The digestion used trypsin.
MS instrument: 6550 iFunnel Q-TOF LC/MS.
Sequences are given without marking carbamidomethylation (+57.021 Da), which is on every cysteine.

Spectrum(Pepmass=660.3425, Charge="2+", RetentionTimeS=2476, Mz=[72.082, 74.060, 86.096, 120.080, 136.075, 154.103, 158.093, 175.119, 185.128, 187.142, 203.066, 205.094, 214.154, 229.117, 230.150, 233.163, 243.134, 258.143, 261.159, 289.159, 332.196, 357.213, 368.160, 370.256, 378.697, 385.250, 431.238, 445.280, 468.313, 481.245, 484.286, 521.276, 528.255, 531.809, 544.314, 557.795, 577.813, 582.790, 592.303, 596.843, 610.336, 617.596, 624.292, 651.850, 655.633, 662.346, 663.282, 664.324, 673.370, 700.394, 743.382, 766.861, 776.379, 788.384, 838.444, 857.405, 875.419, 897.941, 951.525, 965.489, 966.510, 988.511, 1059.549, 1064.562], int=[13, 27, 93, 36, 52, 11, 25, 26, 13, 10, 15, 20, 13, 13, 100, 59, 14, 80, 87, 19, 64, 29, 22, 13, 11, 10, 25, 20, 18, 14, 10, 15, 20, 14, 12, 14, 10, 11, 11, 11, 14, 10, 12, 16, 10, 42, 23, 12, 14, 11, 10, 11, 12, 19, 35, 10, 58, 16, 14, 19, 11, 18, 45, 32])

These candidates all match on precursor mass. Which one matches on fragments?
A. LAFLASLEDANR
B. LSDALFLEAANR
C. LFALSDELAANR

Best fit: C
Ion matches (b and y): 7 for A, 4 for B and 13 for C.

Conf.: good
Fragment annotation: immonium L/I at 86.10; b2 at 261.16; b3 at 332.20; a2 at 233.16; y8 at 875.42; y10 at 1059.55; immonium F at 120.08; y1 at 175.12; y1-NH3 at 158.09; y4 at 431.24; b4 at 445.28; y2 at 289.16; y7 at 788.38; y9 at 988.51; precursor-NH3++ at 651.85; y10-H2O++ at 521.28; int. SD at 203.07; int. EL at 243.13; y6 at 673.37; int. AL at 185.13; b7 at 776.38; y5 at 544.31; y8-H2O at 857.41